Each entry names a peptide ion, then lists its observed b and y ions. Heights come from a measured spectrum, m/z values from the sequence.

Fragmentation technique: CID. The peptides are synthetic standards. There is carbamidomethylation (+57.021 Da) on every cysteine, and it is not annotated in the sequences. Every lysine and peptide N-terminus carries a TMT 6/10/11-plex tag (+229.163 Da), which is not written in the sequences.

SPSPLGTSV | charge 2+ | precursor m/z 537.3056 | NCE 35
m/z: 869.493; Int: 10000 [b7]
m/z: 205.118; Int: 3555 [y2]
m/z: 501.287; Int: 2888 [b3]
m/z: 711.424; Int: 2888 [b5]
m/z: 573.324; Int: 2000 [y6]
m/z: 363.187; Int: 1333 [y4]
m/z: 768.445; Int: 1111 [b6]
m/z: 306.166; Int: 444 [y3]
m/z: 317.202; Int: 444 [b1]
m/z: 757.409; Int: 444 [y8]
m/z: 414.255; Int: 222 [b2]
m/z: 598.340; Int: 222 [b4]

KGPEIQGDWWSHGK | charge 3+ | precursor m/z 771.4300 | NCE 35
m/z: 735.411; Int: 10000 [b9++]
m/z: 642.372; Int: 1400 [b8++]
m/z: 657.388; Int: 800 [y4]
m/z: 433.297; Int: 600 [y2]
m/z: 570.356; Int: 500 [y3]
m/z: 828.451; Int: 400 [b10++]
m/z: 871.967; Int: 400 [b11++]
m/z: 1029.547; Int: 400 [y6]
m/z: 435.776; Int: 300 [b4++]
m/z: 515.277; Int: 300 [y6++]
m/z: 556.347; Int: 300 [b6++]
m/z: 721.873; Int: 300 [y10++]
m/z: 843.467; Int: 300 [y5]
m/z: 863.431; Int: 300 [y13++]
m/z: 1283.736; Int: 300 [b8]
m/z: 940.496; Int: 200 [b12++]
m/z: 285.682; Int: 100 [y3++]
m/z: 376.276; Int: 100 [y1]
m/z: 422.237; Int: 100 [y5++]
m/z: 492.318; Int: 100 [b5++]
m/z: 969.007; Int: 100 [b13++]

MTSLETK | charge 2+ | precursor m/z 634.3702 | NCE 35
m/z: 907.530; Int: 10000 [y6]
m/z: 477.323; Int: 9536 [y2]
m/z: 791.417; Int: 9067 [b5]
m/z: 606.366; Int: 5581 [y3]
m/z: 361.211; Int: 5347 [b1]
m/z: 806.482; Int: 5347 [y5]
m/z: 376.276; Int: 3721 [y1]
m/z: 549.290; Int: 3721 [b3]
m/z: 719.450; Int: 3489 [y4]
m/z: 662.374; Int: 3022 [b4]
m/z: 462.258; Int: 2791 [b2]
m/z: 892.465; Int: 2094 [b6]

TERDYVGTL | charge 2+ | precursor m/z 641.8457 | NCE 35
m/z: 576.298; Int: 10000 [b8++]
m/z: 366.198; Int: 8701 [b4++]
m/z: 525.775; Int: 5898 [b7++]
m/z: 497.264; Int: 4700 [b6++]
m/z: 447.730; Int: 4199 [b5++]
m/z: 731.389; Int: 3999 [b4]
m/z: 460.260; Int: 2600 [b2]
m/z: 823.431; Int: 2100 [y7]
m/z: 993.520; Int: 2000 [b6]
m/z: 552.303; Int: 1600 [y5]
m/z: 616.362; Int: 1300 [b3]
m/z: 1050.542; Int: 1300 [b7]
m/z: 952.473; Int: 1000 [y8]
m/z: 894.452; Int: 900 [b5]
m/z: 476.740; Int: 800 [y8++]
m/z: 233.150; Int: 700 [y2]
m/z: 331.218; Int: 600 [b1]
m/z: 290.171; Int: 400 [y3]
m/z: 1151.589; Int: 400 [b8]
m/z: 389.239; Int: 300 [y4]
m/z: 412.219; Int: 300 [y7++]
m/z: 667.330; Int: 200 [y6]